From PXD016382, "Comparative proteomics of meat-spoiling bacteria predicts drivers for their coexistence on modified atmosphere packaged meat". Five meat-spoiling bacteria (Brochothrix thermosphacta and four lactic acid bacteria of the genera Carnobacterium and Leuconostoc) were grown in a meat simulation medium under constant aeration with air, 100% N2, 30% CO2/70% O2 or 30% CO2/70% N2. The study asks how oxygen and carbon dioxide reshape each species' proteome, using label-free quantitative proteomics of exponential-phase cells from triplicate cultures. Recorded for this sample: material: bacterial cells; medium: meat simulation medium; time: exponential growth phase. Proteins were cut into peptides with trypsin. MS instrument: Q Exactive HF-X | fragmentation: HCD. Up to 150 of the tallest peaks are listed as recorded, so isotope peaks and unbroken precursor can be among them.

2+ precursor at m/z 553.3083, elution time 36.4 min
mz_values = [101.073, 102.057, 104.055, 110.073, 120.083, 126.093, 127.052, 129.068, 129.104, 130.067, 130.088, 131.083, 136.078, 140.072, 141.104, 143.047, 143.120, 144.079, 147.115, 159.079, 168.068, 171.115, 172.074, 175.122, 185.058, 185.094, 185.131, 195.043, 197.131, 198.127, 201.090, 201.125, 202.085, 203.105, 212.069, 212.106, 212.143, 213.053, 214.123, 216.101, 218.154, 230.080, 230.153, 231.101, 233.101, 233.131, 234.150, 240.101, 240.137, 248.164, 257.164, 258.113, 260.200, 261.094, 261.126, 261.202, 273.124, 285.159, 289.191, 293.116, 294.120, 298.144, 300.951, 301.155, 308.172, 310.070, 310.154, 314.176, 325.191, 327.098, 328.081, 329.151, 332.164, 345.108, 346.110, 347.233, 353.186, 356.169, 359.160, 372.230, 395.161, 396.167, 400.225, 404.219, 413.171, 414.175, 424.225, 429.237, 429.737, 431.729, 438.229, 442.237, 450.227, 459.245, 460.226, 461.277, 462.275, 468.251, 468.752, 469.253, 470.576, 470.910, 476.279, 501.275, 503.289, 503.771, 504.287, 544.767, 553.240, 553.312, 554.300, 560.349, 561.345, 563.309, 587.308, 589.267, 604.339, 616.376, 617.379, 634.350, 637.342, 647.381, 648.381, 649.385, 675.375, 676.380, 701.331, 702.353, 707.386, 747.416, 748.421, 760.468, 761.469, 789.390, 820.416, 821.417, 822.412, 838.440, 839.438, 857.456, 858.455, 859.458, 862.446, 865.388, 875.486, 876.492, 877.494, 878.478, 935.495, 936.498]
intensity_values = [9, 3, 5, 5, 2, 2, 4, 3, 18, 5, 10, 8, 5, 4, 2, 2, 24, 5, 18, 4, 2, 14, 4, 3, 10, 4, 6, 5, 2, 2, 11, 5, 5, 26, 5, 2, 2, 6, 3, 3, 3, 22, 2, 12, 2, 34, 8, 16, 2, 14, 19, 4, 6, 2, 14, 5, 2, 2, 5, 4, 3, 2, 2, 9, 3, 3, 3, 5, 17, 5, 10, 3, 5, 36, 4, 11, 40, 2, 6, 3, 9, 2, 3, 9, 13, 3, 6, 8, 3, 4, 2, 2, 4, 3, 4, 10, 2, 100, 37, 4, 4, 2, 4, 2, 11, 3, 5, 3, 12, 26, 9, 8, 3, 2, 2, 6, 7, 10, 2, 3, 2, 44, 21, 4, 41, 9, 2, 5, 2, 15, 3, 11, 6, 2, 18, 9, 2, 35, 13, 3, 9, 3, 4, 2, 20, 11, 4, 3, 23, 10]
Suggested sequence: VAPYAQELSK (0.99)
Modified residues: none
Cleavages seen: 9 of 9
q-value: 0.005
Precursor neutral mass: 1104.602 Da
Explained peaks:
- y(1), 147.115
- y(2), 234.150
- y(3), 347.233
- y(4), 476.279
- y(5), 604.339
- y(6), 675.375
- y(7), 838.440
- y(8), 935.495
- y(8)++, 468.251
- y(9)++, 503.771
- b(2), 171.115
- y(1)-H2O, 129.104
- y(1)-NH3, 130.088
- y(5)-NH3, 587.308
- a(2), 143.120
- internal AQE, 329.151
- internal APY, 332.164
- internal AQEL, 442.237
- internal PYAQ, 460.226
- internal PYAQE, 589.267
- internal PYAQEL, 702.353
- imm Q, 101.073
- imm E, 102.057
- imm Y, 136.078
- y(8)++ 13C, 468.752
- y(8)++ 13C2, 469.253
- y(6) 13C, 676.380
- y(7) 13C, 839.438
- y(8) 13C, 936.498
Another precursor seems to contribute: DNDISVNVTK (2+), giving b(2) 230.080, y(2) 248.164, b(3) 345.108, y(4) 461.277, y(5) 560.349, y(6) 647.381, y(7) 760.468